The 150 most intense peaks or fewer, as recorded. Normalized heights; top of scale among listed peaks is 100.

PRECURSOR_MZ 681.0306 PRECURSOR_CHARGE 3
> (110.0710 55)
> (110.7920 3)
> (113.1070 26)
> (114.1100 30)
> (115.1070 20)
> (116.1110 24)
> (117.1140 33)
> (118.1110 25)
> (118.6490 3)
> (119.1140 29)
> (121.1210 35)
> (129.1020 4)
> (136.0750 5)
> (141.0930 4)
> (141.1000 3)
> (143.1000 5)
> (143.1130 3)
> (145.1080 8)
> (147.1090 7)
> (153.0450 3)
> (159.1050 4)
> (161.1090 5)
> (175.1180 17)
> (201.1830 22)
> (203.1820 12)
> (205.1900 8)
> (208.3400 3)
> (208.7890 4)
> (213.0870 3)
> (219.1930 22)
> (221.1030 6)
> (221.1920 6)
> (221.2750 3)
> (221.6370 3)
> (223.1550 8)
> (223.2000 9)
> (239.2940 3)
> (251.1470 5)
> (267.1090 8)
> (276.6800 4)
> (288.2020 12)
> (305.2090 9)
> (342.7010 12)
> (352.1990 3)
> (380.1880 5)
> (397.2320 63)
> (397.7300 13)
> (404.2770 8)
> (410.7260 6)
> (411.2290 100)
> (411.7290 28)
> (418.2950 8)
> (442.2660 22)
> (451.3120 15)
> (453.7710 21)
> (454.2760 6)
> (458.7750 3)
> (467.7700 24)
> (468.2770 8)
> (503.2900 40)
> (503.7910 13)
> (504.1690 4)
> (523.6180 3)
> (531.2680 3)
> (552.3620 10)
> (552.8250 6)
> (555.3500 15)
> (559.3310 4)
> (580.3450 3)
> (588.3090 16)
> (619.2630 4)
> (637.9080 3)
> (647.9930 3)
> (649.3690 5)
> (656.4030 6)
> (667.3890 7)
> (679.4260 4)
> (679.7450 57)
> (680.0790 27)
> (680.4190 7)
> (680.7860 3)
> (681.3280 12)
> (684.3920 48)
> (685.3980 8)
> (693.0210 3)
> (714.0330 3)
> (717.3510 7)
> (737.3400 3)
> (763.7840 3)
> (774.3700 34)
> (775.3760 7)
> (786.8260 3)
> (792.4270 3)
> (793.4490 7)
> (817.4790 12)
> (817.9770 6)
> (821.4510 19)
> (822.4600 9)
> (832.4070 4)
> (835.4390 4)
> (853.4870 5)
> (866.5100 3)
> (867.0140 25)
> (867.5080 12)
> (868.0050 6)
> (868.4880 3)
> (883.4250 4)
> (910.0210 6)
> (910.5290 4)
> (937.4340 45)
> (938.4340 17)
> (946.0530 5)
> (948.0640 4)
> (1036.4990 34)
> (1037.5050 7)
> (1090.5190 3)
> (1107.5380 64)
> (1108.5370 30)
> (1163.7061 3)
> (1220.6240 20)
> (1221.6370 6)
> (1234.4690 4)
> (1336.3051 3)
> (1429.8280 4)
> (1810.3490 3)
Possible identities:
1. (itraq8)-HLEHIAVYGEGNELR [0.99]
Molecular formula: C83[13C]7H141N26[15N]O27 | Mass error: +0.2 ppm | Cleavages seen: 12 of 14 | Protein's organism: Phaeodactylum tricornutum | Observed mass: 2040.070 Da
Peak identities:
b4 2+	411.2290
y10	1107.5380
imm H	110.0710
b3	684.3920
y8	937.4340
b6 2+	503.2900
reporter	121.1210
y9	1036.4990
y7	774.3700
reporter	117.1140
y10 iso1	1108.5370
reporter	114.1100
reporter	119.1140
b4 2+ iso1	411.7290
reporter	113.1070
reporter	118.1110
reporter	116.1110
b5 2+	467.7700
b1	442.2660
reporter	115.1070
y11	1220.6240
b4	821.4510
y1	175.1180
y8 iso1	938.4340
y5	588.3090
b2	555.3500
b6 2+ iso1	503.7910
y2	288.2020
b3 2+	342.7010
intact tag	305.2090
b4 iso1	822.4600
b3 iso1	685.3980
int HI-CO	223.1550
int EH	267.1090
y7 iso1	775.3760
y9 iso1	1037.5050
y6	717.3510
y11 iso1	1221.6370
a3	656.4030
b7 2+	552.8250
imm Y	136.0750
int HI	251.1470
int LEH	380.1880
y10-NH3	1090.5190
b1 2+	221.6370

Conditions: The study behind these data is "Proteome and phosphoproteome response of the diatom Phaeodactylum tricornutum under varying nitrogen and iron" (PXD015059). Biological source: Phaeodactylum tricornutum. Protease for the digest: trypsin. Instrument for these spectra: LTQ Orbitrap Velos.